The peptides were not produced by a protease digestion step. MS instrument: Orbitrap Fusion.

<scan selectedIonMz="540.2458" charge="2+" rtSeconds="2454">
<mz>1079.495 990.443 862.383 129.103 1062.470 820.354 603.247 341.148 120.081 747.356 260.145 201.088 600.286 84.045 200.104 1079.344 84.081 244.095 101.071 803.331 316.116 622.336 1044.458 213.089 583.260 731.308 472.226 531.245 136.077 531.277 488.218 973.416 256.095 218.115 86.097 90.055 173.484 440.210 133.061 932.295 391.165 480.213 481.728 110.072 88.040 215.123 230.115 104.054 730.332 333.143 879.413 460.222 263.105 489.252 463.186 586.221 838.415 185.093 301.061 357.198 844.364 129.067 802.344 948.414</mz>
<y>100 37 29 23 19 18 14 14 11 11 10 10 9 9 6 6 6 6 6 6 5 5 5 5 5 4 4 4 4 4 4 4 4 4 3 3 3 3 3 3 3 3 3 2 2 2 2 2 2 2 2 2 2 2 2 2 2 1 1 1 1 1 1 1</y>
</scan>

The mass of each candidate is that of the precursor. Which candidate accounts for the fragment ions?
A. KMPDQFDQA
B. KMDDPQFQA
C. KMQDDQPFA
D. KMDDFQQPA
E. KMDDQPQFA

KMPDQFDQA (A).

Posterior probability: 99%
Peak annotations: {"90.055": "y1", "218.115": "y2", "333.143": "y3", "480.213": "y4", "820.354": "y7", "260.145": "b2", "357.198": "b3", "472.226": "b4", "600.286": "b5", "747.356": "b6", "862.383": "b7", "990.443": "b8", "200.104": "y2-H2O", "201.088": "y2-NH3", "316.116": "y3-NH3", "463.186": "y4-NH3", "802.344": "y7-H2O", "803.331": "y7-NH3", "583.260": "b5-NH3", "730.332": "b6-NH3", "973.416": "b8-NH3", "531.245": "parent-H2O^2+", "1079.495": "parent", "341.148": "int PDQ", "391.165": "int DQF", "488.218": "int PDQF", "603.247": "int PDQFD", "731.308": "int PDQFDQ", "84.045": "imm Q-NH3", "84.081": "imm K-NH3", "88.040": "imm D", "101.071": "imm Q", "104.054": "imm M", "120.081": "imm F"}